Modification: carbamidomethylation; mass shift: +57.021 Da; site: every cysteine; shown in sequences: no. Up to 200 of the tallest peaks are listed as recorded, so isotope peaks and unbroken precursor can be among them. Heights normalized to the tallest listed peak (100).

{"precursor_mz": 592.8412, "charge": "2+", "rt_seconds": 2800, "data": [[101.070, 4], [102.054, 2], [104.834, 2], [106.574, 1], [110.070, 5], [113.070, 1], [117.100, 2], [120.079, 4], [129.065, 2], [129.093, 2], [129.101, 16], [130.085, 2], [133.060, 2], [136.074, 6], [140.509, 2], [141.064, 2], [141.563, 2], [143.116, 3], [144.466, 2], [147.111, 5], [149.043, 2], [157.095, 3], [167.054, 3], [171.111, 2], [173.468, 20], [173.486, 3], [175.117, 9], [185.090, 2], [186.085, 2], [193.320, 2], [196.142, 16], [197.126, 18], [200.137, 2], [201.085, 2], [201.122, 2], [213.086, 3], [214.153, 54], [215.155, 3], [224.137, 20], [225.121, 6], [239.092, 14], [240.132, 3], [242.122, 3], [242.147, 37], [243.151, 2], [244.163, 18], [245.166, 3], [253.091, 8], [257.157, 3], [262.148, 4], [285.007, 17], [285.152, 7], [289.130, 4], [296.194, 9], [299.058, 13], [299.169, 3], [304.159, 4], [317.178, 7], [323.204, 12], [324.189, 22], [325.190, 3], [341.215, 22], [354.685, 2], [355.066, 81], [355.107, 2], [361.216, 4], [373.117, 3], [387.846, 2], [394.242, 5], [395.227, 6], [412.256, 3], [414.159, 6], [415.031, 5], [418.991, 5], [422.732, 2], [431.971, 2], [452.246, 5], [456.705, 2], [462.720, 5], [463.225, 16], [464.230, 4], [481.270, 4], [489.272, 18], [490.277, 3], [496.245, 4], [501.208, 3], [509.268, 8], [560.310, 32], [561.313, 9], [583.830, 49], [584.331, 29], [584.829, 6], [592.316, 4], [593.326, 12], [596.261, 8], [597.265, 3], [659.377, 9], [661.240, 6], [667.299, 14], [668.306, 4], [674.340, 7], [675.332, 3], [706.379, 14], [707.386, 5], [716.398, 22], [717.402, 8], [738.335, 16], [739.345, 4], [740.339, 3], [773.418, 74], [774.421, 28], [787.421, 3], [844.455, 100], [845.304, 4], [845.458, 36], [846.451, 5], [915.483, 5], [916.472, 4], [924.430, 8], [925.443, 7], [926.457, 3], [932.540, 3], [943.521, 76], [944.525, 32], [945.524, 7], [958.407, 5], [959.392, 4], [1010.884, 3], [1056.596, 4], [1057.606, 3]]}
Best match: QLVAGGVAGAVSR
Match confidence: very high, 99%
Other possibilities: none close
Elemental formula: C50H89N17O16; Explained intensity: 61%; Bond coverage: 11 of 12; Precursor neutral mass: 1183.668 Da; Order taken from the database: G9-A10
Annotated peaks: a1 (101.070) | internal AG (129.065) | internal GV-CO (129.101) | internal VA-CO (143.116) | internal GV (157.095) | internal VA (171.111) | y1 (175.117) | internal AGG (186.085) | a2 (214.153) | a2 M+1 (215.155) | b2-H2O (224.137) | b2-NH3 (225.121) | b2 (242.147) | b2 M+1 (243.151) | y2 (262.148) | internal VAGG (285.152) | internal VAGA (299.169) | b3-H2O (323.204) | b3-NH3 (324.189) | b3-NH3 M+1 (325.190) | b3 (341.215) | y3 (361.216) | b4-H2O (394.242) | b4-NH3 (395.227) | y10++ (422.732) | b5-NH3 (452.246) | y5 (489.272) | y5 M+1 (490.277) | b6-NH3 (509.268) | y6 (560.310) | y6 M+1 (561.313) | precursor-H2O++ (583.830) | precursor-H2O++ M+1 (584.331) | precursor-H2O++ M+2 (584.829) | y7 (659.377) | y8 (716.398) | y8 M+1 (717.402) | y9 (773.418) | y9 M+1 (774.421) | y10 (844.455) | y10 M+1 (845.458) | y11 (943.521) | y11 M+1 (944.525) | y11 M+2 (945.524) | y12 (1056.596) | y12 M+1 (1057.606)

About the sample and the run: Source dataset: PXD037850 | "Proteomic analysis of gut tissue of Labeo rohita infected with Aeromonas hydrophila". Taxon: Labeo rohita. Sample conditions: material: intestine tissue; treatment: vehicle (PBS injection); time: 48 hours post infection. Protease used: trypsin. Fragmentation by HCD; spectra measured on Orbitrap Fusion.